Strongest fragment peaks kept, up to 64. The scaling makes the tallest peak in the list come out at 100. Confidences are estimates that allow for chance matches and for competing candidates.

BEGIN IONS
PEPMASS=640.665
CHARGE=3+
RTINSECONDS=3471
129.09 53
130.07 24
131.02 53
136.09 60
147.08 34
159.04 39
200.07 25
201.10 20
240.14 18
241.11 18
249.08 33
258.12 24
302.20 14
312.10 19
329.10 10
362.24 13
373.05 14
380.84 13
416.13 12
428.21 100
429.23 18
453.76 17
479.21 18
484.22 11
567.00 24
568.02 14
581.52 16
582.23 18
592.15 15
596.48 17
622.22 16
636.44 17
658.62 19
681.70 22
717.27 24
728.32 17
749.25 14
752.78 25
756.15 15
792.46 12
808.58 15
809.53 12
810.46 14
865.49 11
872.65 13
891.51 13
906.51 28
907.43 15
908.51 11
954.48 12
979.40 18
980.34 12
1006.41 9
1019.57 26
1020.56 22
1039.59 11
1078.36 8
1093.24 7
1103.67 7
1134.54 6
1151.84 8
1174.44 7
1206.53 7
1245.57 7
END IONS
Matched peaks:
* 147.08 = y1 +K
* 428.21 = y4 +PAL
* 792.46 = y7 +NHL
* 906.51 = y8 +N
* 453.76 = y8++
* 1019.57 = y9 +I
* 567.00 = y10++ +I
* 717.27 = y13++ +ADD
* 752.78 = y14++ +A
* 159.04 = b2 +SA
* 416.13 = b4 +QE
* 622.22 = b12++
* 129.09 = y1-H2O
* 808.58 = y15-H2O++
* 131.02 = a2
* 429.23 = y4 isotope
* 907.43 = y8 isotope
Best hit: SAQEAADDIINNHLPALK, firm
Modified residues: none
Calculated monoisotopic mass: 1918.9749 Da
Share of listed intensity explained: 41%
Bond coverage: 10 of 17
Measured neutral mass: 1918.973 Da
Order not fixed by the main ion series: S1-A2, Q3-E4, A6-D8, H13-L14, P15-L17

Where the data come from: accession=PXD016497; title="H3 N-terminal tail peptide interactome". Sample species: Xenopus laevis. Sample conditions: material: egg extract; extract: biotinylated H3.3 N-terminal tail peptide pull-down, streptavidin beads. Peptides were generated by digestion with trypsin. Fragmentation by HCD; spectra measured on Orbitrap Fusion. MS2 resolution: low (0.5 m/z tolerance).